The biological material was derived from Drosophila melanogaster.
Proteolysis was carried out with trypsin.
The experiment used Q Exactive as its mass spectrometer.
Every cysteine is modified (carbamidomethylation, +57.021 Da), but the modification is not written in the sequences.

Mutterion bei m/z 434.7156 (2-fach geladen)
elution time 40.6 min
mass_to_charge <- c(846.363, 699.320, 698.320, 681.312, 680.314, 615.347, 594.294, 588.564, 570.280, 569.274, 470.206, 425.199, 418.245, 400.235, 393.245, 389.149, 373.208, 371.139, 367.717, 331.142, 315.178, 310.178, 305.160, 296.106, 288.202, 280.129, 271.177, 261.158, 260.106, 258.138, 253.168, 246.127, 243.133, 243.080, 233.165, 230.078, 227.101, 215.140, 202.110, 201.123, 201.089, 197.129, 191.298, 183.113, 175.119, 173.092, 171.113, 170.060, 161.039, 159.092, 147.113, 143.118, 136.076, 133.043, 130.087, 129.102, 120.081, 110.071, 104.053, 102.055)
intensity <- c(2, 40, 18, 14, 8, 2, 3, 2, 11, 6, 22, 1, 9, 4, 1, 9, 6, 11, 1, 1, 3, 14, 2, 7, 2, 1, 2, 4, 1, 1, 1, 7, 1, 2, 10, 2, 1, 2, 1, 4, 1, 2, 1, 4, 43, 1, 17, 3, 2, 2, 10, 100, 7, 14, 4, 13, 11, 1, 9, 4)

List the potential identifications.
GIEVCYK (near certain)

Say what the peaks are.
147.113 y1+ +K; 310.178 y2+ +Y; 470.206 y3+ +C; 569.274 y4+ +V; 698.320 y5+ +E; 171.113 b2+ +GI; 129.102 y1-H2O+; 130.087 y1-NH3+; 680.314 y5-H2O+; 143.118 a2+; 215.140 internal IE-CO; 243.133 internal IE; 260.106 internal VC; 371.139 internal EVC-H2O; 389.149 internal EVC; 102.055 immonium E; 133.043 immonium C(cam); 136.076 immonium Y